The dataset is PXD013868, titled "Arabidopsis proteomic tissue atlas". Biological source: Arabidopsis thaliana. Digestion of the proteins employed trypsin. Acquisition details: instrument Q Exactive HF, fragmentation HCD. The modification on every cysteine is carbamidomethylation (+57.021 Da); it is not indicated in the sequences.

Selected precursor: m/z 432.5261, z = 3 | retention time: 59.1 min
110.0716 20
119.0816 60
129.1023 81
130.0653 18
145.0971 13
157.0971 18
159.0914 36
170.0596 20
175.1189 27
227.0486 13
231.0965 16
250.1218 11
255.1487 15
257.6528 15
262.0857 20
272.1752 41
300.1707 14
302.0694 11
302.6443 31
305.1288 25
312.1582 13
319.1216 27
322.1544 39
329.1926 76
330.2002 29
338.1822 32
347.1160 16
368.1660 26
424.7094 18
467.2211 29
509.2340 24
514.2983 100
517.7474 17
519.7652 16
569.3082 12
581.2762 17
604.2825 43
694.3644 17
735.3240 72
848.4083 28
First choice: TCWIMHEYR, 0.99
Elemental formula: C57H82N16O15S2 | Matched intensity: 37% | Backbone bonds with an ion: 7 of 8 | Measured neutral mass: 1294.556 Da | Residues whose order the peaks leave open: T1-C2
Fragment ions:
mz,ion
110.0716,imm(H)
159.0914,imm(W)
175.1189,y1
262.0857,b2
302.6443,y4 2+
338.1822,y2
368.1660,y5 2+
424.7094,y6 2+
467.2211,y3
509.2340,y7-NH3 2+
517.7474,y7 2+
604.2825,y4
735.3240,y5
848.4083,y6